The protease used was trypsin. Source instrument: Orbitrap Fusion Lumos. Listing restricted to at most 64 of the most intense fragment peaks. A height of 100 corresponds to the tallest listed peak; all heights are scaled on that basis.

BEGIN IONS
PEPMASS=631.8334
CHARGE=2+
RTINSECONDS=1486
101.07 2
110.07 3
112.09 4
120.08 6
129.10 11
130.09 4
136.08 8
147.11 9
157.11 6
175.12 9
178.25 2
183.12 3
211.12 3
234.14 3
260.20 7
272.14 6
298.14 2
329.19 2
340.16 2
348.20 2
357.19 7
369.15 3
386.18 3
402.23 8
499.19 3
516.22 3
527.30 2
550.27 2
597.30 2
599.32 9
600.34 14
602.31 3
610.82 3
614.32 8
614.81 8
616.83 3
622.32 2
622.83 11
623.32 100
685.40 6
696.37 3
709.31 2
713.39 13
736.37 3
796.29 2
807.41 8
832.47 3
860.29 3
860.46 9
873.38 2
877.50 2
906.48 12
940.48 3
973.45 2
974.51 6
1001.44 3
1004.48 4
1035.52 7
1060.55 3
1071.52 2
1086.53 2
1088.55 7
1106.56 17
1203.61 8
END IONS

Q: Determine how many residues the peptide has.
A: 11 residues long.

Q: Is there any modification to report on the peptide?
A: The answer is no.

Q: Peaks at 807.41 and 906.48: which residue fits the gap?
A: Difference 99.07, in line with valine (V) (residue mass 99.07).

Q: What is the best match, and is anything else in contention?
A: RAEVASVFNNR (0.99)

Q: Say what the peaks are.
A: 175.12 is y(1), 550.27 is y(4), 736.37 is y(6), 807.41 is y(7), 906.48 is y(8), 1035.52 is y(9), 1106.56 is y(10), 357.19 is b(3), 527.30 is b(5), 614.32 is b(6), 713.39 is b(7), 860.46 is b(8), 974.51 is b(9), 1088.55 is b(10), 157.11 is y(1)-18, 272.14 is y(2)-17, 386.18 is y(3)-17, 211.12 is b(2)-17, 340.16 is b(3)-17, 597.30 is b(6)-17, 696.37 is b(7)-17, 348.20 is b(7)-18^2+, 1071.52 is b(10)-17, 329.19 is a(3), 685.40 is a(7), 832.47 is a(8), 1060.55 is a(10), 622.83 is precursor-18^2+, 623.32 is precursor-17^2+, 112.09 is Imm-R-17, 120.08 is Imm-F